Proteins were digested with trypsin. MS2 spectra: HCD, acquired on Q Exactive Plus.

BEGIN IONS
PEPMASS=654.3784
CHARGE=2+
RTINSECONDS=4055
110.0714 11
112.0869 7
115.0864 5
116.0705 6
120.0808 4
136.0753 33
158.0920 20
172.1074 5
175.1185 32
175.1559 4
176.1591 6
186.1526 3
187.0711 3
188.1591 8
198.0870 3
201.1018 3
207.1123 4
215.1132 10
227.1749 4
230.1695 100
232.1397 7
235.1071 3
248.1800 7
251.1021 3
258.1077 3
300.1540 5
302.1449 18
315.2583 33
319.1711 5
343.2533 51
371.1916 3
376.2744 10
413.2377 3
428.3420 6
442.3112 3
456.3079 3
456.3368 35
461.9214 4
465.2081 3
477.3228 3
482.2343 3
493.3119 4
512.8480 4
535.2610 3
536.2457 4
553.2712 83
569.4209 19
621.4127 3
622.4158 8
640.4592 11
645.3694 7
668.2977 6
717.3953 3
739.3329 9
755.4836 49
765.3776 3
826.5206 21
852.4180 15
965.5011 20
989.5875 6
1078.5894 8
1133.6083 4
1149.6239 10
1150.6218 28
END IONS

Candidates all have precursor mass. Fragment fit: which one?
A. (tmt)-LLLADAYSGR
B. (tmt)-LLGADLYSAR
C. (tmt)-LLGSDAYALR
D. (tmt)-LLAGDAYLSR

Option A. Match counts for b and y ions: 16 for A, 5 for B, 5 for C and 5 for D.

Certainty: confident, 99%
Fragment ions: 175.1185 [y1], 232.1397 [y2], 319.1711 [y3], 482.2343 [y4], 553.2712 [y5], 668.2977 [y6], 739.3329 [y7], 852.4180 [y8], 965.5011 [y9], 343.2533 [b1], 456.3368 [b2], 569.4209 [b3], 640.4592 [b4], 755.4836 [b5], 826.5206 [b6], 989.5875 [b7], 158.0920 [y1-NH3], 215.1132 [y2-NH3], 302.1449 [y3-NH3], 465.2081 [y4-NH3], 535.2610 [y5-H2O], 536.2457 [y5-NH3], 315.2583 [a1], 428.3420 [a2], 645.3694 [parent-H2O^2], 187.0711 [int. AD], 207.1123 [int. AY-CO], 227.1749 [int. LL], 235.1071 [int. AY], 251.1021 [int. YS], 258.1077 [int. ADA], 300.1540 [int. LAD], 371.1916 [int. LADA], 413.2377 [int. LLAD], 112.0869 [Imm-R-NH3], 136.0753 [Imm-Y], 230.1695 [cleaved tag]